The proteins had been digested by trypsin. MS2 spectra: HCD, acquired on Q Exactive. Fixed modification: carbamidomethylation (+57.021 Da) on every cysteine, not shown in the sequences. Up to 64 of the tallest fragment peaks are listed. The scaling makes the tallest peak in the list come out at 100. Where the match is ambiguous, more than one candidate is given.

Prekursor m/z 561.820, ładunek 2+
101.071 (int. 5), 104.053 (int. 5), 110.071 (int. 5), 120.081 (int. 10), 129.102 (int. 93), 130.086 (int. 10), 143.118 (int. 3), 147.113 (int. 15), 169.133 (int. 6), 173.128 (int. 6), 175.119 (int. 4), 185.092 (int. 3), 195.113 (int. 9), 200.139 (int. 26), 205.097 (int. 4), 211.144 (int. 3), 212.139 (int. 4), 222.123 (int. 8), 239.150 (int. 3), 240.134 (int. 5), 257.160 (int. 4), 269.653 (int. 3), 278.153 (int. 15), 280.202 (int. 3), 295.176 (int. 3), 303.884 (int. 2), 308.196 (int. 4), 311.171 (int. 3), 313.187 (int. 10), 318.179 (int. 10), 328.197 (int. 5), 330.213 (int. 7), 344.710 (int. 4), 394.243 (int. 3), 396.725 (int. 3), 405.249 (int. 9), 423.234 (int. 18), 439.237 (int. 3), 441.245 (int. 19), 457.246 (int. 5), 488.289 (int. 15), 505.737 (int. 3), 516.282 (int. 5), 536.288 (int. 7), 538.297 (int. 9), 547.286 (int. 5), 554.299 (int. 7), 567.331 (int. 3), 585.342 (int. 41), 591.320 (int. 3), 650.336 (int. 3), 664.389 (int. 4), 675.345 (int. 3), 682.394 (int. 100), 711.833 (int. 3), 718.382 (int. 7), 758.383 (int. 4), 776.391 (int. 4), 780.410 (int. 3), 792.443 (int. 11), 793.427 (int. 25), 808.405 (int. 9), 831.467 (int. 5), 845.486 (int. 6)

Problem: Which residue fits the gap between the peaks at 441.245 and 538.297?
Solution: They sit 97.052 apart, and that matches proline (P) (residue mass 97.053).

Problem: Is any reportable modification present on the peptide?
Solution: Yes. Modification list: acetylation on the N-terminus.

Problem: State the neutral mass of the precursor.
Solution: That works out to 1121.625 Da: (m/z − 1.00728) × 2.

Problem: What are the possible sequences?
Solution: (ac)-AAKQPPPLMK
Confidence: 0.99

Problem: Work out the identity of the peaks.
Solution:
y(1)	147.113
y(2)	278.153
y(4)	488.289
y(5)	585.342
y(6)	682.394
b(2)	185.092
b(3)	313.187
b(4)	441.245
b(5)	538.297
b(5)(2+)	269.653
b(6)(2+)	318.179
b(8)	845.486
y(1)-18	129.102
y(1)-17	130.086
y(7)-17	793.427
b(3)-18	295.176
b(4)-18	423.234
internal-PP	195.113
internal-AK	200.139
internal-PL	211.144
internal-KQ	257.160
internal-PPL	308.196
internal-AKQ	328.197
internal-PPPL	405.249
internal-PPLM	439.237
internal-PPPLM	536.288
imm(Q)	101.071
imm(M)	104.053

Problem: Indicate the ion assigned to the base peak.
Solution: m/z: 682.394 | Ion: y(6) | Description: the last 6 residues (PPPLMK), charge 1+

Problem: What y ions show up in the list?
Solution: y1, y2, y4, y5 and y6.

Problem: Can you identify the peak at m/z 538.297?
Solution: Ion: b(5). m/z: 538.297. Corresponds to the first 5 residues (AAKQP), charge 1+.